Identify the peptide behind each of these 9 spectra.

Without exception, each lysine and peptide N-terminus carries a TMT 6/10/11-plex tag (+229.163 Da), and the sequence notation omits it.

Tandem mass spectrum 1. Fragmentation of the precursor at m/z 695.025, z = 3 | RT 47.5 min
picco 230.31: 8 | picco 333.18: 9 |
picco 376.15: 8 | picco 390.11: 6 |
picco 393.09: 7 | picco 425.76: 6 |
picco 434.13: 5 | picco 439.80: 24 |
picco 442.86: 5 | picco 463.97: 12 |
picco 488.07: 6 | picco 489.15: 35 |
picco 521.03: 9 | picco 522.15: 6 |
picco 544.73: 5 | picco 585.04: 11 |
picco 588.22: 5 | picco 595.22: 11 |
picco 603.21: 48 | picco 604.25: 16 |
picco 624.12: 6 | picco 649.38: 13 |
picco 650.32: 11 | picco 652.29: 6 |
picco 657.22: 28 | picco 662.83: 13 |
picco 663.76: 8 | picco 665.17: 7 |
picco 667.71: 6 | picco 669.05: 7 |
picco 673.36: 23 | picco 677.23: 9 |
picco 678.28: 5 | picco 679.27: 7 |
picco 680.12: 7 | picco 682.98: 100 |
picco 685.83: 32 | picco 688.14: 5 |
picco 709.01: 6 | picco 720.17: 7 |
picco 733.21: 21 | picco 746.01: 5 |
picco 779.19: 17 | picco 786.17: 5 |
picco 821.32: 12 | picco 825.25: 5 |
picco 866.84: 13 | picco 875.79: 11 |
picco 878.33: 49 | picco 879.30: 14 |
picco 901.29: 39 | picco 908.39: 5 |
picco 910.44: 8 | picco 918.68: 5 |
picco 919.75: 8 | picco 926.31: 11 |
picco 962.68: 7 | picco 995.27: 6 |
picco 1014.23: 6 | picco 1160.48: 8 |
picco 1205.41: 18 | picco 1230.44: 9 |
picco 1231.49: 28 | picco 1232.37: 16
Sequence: ASNYNVPLSSTAQSTSAR
Match probability: 99%
Could also be: nothing close
Fragment matches:
333.18 y3
434.13 y4
521.03 y5
649.38 y6
720.17 y7
821.32 y8
908.39 y9
995.27 y10
1205.41 y12
603.21 y12 2+
665.17 b4
779.19 b5
878.33 b6
439.80 b6 2+
588.22 b9 2+
825.25 b14 2+
875.79 b15 2+
919.75 b16 2+
489.15 y10-H2O 2+
673.36 b11-H2O 2+
866.84 b15-H2O 2+
910.44 b16-H2O 2+
879.30 b6 13C

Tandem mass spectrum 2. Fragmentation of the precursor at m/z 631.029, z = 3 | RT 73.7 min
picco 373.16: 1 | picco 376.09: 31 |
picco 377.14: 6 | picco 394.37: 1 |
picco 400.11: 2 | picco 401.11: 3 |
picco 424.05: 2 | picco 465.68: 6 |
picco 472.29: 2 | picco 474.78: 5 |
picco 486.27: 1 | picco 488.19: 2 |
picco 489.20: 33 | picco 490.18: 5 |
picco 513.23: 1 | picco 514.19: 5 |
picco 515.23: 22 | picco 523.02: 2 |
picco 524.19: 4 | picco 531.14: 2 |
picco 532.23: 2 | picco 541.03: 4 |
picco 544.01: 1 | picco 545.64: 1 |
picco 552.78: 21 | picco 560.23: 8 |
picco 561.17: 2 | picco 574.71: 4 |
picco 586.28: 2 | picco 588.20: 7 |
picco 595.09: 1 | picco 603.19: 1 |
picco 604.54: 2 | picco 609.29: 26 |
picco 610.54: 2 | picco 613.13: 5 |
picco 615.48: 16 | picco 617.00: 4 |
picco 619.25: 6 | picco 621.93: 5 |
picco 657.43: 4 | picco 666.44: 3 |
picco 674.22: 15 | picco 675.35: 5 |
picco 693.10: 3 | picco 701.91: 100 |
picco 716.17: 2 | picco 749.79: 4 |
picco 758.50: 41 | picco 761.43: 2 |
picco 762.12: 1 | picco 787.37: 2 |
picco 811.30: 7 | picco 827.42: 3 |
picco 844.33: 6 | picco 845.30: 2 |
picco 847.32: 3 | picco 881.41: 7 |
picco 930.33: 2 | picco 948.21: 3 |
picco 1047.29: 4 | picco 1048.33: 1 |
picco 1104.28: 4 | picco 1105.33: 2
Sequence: NSGEVMTVGINAIK
Match probability: 99%
Could also be: nothing close
Fragment matches:
376.09 y1
489.20 y2
560.23 y3
674.22 y4
844.33 y6
588.20 y9 2+
716.17 b5
847.32 b6
948.21 b7
1047.29 b8
524.19 b8 2+
552.78 b9 2+
609.29 b10 2+
701.91 b12 2+
758.50 b13 2+
827.42 y6-NH3
515.23 b8-H2O 2+
377.14 y1 13C
490.18 y2 13C
561.17 y3 13C
675.35 y4 13C
845.30 y6 13C
1048.33 b8 13C

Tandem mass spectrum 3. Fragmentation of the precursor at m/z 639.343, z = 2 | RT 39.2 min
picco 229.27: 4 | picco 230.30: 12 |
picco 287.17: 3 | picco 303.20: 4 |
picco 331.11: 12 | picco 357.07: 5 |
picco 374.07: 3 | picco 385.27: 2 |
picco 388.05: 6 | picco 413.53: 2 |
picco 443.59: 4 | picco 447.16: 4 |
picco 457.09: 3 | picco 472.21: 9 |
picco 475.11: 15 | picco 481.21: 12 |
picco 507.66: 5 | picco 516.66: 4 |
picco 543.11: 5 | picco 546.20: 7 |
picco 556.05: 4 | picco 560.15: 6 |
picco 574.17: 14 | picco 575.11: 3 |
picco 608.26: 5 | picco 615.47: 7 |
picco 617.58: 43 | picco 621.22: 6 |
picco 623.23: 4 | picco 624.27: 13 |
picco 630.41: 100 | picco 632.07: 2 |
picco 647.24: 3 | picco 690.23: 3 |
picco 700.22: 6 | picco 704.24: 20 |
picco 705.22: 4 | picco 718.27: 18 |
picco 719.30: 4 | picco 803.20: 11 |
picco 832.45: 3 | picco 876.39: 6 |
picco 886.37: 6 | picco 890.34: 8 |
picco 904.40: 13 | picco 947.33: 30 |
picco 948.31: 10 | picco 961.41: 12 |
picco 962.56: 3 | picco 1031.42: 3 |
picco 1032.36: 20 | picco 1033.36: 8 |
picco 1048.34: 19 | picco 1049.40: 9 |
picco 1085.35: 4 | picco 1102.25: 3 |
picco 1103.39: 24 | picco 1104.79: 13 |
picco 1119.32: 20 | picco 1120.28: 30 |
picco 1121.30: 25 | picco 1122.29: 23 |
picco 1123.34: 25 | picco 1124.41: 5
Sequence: TGSVGSWGAAR
Match probability: 99%
Could also be: nothing close
Fragment matches:
374.07 y4
560.15 y5
647.24 y6
704.24 y7
803.20 y8
890.34 y9
947.33 y10
331.11 b1
388.05 b2
475.11 b3
574.17 b4
718.27 b6
904.40 b7
961.41 b8
1032.36 b9
1103.39 b10
357.07 y4-NH3
543.11 y5-NH3
457.09 b3-H2O
700.22 b6-H2O
886.37 b7-H2O
1085.35 b10-H2O
303.20 a1
447.16 a3
546.20 a4
690.23 a6
876.39 a7
630.41 parent-H2O 2+
575.11 b4 13C
705.22 y7 13C
719.30 b6 13C
948.31 y10 13C
962.56 b8 13C
1033.36 b9 13C

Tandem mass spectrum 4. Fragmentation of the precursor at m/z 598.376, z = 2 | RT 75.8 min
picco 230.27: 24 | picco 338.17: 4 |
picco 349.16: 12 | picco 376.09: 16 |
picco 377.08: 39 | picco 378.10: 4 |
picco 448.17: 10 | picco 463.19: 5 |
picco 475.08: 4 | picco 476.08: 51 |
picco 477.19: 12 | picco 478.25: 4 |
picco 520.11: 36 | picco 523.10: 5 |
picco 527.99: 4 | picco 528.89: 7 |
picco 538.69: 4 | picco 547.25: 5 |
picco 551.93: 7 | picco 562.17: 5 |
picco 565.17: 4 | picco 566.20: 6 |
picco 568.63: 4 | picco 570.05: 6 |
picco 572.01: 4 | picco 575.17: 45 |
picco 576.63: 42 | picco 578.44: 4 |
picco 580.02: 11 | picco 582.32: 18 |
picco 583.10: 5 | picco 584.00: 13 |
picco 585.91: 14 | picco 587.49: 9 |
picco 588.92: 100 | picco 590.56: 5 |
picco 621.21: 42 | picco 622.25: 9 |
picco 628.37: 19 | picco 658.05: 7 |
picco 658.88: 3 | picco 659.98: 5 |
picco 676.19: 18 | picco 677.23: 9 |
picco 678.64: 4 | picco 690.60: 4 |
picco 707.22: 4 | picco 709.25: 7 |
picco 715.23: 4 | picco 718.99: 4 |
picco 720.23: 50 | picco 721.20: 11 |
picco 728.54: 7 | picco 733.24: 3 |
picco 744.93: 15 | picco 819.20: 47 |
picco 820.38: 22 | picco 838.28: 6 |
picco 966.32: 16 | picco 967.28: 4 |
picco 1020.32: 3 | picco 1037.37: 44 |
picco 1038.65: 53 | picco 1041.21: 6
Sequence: FVVTGSK
Match probability: 99%
Could also be: nothing close
Fragment matches:
376.09 y1
463.19 y2
520.11 y3
621.21 y4
720.23 y5
819.20 y6
377.08 b1
476.08 b2
575.17 b3
676.19 b4
733.24 b5
715.23 b5-H2O
349.16 a1
448.17 a2
547.25 a3
588.92 parent-H2O 2+
378.10 b1 13C
477.19 b2 13C
622.25 y4 13C
677.23 b4 13C
721.20 y5 13C

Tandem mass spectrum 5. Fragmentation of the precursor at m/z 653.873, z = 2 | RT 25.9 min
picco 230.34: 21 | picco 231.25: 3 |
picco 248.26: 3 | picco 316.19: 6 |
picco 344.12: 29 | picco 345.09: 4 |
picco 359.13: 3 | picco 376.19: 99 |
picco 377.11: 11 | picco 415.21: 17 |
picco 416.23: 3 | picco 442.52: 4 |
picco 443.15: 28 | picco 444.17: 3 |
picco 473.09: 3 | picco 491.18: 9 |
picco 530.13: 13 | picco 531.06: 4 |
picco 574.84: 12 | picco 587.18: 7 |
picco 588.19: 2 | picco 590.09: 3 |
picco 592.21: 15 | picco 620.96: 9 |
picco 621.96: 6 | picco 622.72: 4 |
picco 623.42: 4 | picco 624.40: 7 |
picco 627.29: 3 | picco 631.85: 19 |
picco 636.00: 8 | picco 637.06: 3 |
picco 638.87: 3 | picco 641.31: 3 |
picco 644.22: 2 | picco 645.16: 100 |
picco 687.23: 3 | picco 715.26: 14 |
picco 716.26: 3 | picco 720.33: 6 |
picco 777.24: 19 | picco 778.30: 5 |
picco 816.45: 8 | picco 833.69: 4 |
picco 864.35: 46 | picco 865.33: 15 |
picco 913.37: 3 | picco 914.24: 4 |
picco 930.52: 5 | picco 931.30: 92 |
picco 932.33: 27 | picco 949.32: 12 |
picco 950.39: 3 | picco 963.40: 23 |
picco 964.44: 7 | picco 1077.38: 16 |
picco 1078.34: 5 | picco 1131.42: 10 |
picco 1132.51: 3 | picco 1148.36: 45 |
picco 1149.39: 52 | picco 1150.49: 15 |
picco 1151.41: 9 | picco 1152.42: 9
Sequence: NVSGQTDK
Match probability: 99%
Could also be: nothing close
Fragment matches:
376.19 y1
491.18 y2
592.21 y3
720.33 y4
777.24 y5
864.35 y6
963.40 y7
344.12 b1
443.15 b2
530.13 b3
587.18 b4
715.26 b5
816.45 b6
931.30 b7
359.13 y1-NH3
913.37 b7-H2O
914.24 b7-NH3
316.19 a1
415.21 a2
687.23 a5
645.16 parent-H2O 2+
377.11 y1 13C
444.17 b2 13C
531.06 b3 13C
588.19 b4 13C
716.26 b5 13C
778.30 y5 13C
865.33 y6 13C
932.33 b7 13C
964.44 y7 13C

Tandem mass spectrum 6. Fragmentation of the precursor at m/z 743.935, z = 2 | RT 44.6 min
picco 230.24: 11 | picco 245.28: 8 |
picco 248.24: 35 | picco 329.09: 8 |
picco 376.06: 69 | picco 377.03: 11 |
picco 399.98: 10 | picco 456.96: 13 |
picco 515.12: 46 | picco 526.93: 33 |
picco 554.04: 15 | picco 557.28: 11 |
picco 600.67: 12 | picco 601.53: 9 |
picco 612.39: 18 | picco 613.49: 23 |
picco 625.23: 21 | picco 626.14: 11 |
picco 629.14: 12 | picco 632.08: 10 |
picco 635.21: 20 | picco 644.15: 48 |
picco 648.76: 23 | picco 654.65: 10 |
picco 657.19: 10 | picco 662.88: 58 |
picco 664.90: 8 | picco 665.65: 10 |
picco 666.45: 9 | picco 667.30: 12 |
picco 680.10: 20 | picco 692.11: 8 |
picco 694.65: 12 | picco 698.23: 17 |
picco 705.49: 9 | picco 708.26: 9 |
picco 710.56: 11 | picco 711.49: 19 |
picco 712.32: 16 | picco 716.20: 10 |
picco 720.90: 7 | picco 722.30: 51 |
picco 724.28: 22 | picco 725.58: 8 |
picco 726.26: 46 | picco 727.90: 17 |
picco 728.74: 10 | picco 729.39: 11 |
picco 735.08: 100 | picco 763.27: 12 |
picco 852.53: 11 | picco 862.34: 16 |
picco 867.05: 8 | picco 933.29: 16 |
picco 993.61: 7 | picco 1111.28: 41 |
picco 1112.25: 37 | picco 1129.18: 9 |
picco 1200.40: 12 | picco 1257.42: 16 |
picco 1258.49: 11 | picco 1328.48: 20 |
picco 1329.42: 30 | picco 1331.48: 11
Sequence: GPGLAVQSGDK
Match probability: 99%
Could also be: nothing close
Fragment matches:
376.06 y1
635.21 y4
763.27 y5
862.34 y6
933.29 y7
1200.40 y10
600.67 y10 2+
554.04 b4
625.23 b5
724.28 b6
1111.28 b10
735.08 parent-H2O 2+
377.03 y1 13C
626.14 b5 13C

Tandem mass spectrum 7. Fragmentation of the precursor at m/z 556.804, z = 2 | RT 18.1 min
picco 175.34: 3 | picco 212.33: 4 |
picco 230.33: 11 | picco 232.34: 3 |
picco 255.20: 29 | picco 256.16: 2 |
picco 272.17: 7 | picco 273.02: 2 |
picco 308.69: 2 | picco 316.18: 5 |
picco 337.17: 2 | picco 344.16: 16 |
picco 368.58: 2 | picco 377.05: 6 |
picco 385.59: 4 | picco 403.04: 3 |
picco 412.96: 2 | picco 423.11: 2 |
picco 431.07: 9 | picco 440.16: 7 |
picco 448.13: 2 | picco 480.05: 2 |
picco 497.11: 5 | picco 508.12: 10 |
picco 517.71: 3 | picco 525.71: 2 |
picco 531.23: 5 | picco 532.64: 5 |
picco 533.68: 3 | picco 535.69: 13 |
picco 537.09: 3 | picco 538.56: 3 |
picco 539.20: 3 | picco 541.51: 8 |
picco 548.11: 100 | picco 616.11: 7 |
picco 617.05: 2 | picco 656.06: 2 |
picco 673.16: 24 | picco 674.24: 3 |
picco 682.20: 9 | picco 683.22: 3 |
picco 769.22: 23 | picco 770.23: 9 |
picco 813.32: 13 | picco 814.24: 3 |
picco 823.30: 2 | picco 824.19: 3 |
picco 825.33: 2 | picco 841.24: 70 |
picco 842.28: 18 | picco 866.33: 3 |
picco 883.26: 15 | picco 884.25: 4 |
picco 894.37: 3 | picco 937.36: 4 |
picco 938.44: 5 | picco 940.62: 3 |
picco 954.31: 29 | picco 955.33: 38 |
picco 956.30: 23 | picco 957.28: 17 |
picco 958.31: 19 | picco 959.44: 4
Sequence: NSQGGPAPR
Match probability: 99%
Could also be: nothing close
Fragment matches:
440.16 y4
497.11 y5
682.20 y7
769.22 y8
344.16 b1
431.07 b2
616.11 b4
673.16 b5
841.24 b7
938.44 b8
423.11 y4-NH3
537.09 y6-NH3
823.30 b7-H2O
824.19 b7-NH3
316.18 a1
403.04 a2
531.23 a3
813.32 a7
548.11 parent-H2O 2+
617.05 b4 13C
674.24 b5 13C
683.22 y7 13C
825.33 b7-NH3 13C
842.28 b7 13C

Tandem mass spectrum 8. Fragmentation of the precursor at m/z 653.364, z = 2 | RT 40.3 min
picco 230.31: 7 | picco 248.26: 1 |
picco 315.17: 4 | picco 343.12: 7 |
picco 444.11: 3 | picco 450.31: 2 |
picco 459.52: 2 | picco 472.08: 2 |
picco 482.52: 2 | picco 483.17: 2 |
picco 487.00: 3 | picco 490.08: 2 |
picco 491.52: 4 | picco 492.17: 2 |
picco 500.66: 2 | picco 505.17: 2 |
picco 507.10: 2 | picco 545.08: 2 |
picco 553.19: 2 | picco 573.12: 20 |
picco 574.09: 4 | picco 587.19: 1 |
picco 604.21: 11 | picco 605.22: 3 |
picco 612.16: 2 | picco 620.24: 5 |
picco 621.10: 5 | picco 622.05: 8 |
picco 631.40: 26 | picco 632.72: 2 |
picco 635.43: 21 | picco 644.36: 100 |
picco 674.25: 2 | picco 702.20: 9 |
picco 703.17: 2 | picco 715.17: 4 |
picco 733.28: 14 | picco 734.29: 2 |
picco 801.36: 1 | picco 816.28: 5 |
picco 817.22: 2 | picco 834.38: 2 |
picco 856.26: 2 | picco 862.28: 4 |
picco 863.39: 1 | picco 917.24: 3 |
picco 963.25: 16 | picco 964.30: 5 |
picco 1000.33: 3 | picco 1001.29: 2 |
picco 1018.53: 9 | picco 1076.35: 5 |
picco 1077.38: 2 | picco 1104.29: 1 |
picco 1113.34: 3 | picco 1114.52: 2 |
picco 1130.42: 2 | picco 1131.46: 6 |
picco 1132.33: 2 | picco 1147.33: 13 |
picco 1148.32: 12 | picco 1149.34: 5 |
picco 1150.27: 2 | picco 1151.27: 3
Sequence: LTEENTTLR
Match probability: 99%
Could also be: nothing close
Fragment matches:
604.21 y5
733.28 y6
862.28 y7
963.25 y8
343.12 b1
444.11 b2
573.12 b3
702.20 b4
816.28 b5
917.24 b6
1018.53 b7
1131.46 b8
472.08 y4-H2O
715.17 y6-H2O
1000.33 b7-H2O
315.17 a1
644.36 parent-H2O 2+
574.09 b3 13C
605.22 y5 13C
703.17 b4 13C
734.29 y6 13C
817.22 b5 13C
863.39 y7 13C
964.30 y8 13C
1132.33 b8 13C

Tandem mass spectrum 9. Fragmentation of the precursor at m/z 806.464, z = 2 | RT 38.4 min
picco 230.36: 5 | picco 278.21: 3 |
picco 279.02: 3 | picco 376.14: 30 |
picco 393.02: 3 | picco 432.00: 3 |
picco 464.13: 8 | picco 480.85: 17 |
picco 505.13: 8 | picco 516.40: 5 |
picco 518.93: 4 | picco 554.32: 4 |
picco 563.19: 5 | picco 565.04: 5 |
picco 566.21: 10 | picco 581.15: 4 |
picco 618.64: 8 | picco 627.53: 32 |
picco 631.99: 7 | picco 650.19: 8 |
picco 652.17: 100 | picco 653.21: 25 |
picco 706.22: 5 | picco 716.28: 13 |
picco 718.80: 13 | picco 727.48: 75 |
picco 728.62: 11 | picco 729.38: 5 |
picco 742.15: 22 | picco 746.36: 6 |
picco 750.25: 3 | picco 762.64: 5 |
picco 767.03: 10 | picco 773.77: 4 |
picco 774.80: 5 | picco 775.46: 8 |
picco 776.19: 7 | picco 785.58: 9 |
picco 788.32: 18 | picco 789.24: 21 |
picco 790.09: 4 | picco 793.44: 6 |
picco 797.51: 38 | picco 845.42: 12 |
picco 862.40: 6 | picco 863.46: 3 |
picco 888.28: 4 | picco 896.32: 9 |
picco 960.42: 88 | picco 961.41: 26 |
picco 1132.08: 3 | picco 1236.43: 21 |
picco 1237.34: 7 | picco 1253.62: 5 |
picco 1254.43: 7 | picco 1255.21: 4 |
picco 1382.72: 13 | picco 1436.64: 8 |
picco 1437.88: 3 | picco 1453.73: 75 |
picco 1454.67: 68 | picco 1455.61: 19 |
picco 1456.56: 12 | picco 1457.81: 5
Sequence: EKEDFEK
Match probability: 99%
Could also be: nothing close
Fragment matches:
376.14 y1
505.13 y2
652.17 y3
896.32 y5
1253.62 y6
627.53 y6 2+
716.28 b2
845.42 b3
960.42 b4
480.85 b4 2+
1236.43 b6
750.25 y4-NH3
797.51 parent-H2O 2+
653.21 y3 13C
961.41 b4 13C
1237.34 b6 13C

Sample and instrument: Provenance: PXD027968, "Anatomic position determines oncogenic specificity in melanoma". Species of origin: Homo sapiens. Recorded for this sample: strain: WM3918; material: melanoma cells; genotype: CRKL overexpression; extract: anti-V5 immunoprecipitation; multiplexed groups: V5-tagged CRKL bait (6 replicates) and untagged CRKL control (5 replicates). Peptides were generated by digestion with trypsin. Fragmentation was carried out by CID, with Orbitrap Fusion Lumos as the instrument. MS2 resolution: low (0.5 m/z tolerance).